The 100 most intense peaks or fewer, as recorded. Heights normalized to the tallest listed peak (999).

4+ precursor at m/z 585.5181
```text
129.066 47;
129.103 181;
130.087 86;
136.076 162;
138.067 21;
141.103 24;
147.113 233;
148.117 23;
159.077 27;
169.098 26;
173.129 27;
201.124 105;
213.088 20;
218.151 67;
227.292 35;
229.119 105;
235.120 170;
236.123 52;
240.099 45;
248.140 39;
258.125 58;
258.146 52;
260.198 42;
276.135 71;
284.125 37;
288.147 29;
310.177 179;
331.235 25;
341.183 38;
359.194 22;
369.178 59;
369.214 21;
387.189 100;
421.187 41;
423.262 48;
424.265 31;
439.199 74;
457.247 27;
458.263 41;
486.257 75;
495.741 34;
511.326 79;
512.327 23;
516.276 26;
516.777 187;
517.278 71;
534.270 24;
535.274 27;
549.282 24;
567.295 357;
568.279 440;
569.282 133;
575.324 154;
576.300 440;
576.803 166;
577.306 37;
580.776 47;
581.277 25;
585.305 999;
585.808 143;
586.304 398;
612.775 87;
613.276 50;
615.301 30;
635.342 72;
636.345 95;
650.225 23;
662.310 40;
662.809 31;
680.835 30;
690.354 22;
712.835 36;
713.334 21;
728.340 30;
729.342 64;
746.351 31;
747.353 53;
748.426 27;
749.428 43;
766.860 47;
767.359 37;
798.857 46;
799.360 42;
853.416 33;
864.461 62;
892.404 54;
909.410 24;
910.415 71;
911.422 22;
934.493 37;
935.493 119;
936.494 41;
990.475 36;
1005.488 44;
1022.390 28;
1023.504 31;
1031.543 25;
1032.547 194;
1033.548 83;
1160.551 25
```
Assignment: VETGVEQGDTVSM[+15.9949]HYDPM[+15.9949]IAK (0.99)
Calculated mass: 2338.0457 Da; Intensity explained: 28%; Bonds covered: 15 of 20; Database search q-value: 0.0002; Neutral mass: 2338.043 Da; Order not fixed by the main ion series: V1-E2, T3-G4, G8-D9, S12-M13, P17-M18
Ions assigned:
| m/z | ion |
|---|---|
| 147.113 | y(1) |
| 218.151 | y(2) |
| 331.235 | y(3) |
| 575.324 | y(5) |
| 690.354 | y(6) |
| 853.416 | y(7) |
| 990.475 | y(8) |
| 495.741 | y(8)^2 |
| 612.775 | y(10)^2 |
| 662.310 | y(11)^2 |
| 712.835 | y(12)^2 |
| 798.857 | y(14)^2 |
| 229.119 | b(2) |
| 387.189 | b(4) |
| 486.257 | b(5) |
| 615.301 | b(6) |
| 129.103 | y(1)-18 |
| 130.087 | y(1)-17 |
| 511.326 | y(5)-64 |
| 1160.551 | y(10)-64 |
| 580.776 | y(10)-64^2 |
| 680.835 | y(12)-64^2 |
| 766.860 | y(14)-64^2 |
| 369.178 | b(4)-18 |
| 201.124 | a(2) |
| 359.194 | a(4) |
| 458.263 | a(5) |
| 258.146 | internal-TGV |
| 136.076 | Y immonium |
| 148.117 | y(1) iso1 |
| 512.327 | y(5)-64 iso1 |
| 581.277 | y(10)-64^2 iso1 |
| 613.276 | y(10)^2 iso1 |
| 662.809 | y(11)^2 iso1 |
| 713.334 | y(12)^2 iso1 |
| 767.359 | y(14)-64^2 iso1 |
| 799.360 | y(14)^2 iso1 |

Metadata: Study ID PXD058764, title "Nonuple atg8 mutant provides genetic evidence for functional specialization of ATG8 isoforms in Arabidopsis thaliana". Organism(s): Arabidopsis thaliana. Proteins were digested with trypsin. Spectra were recorded on Orbitrap Exploris 480 using HCD fragmentation.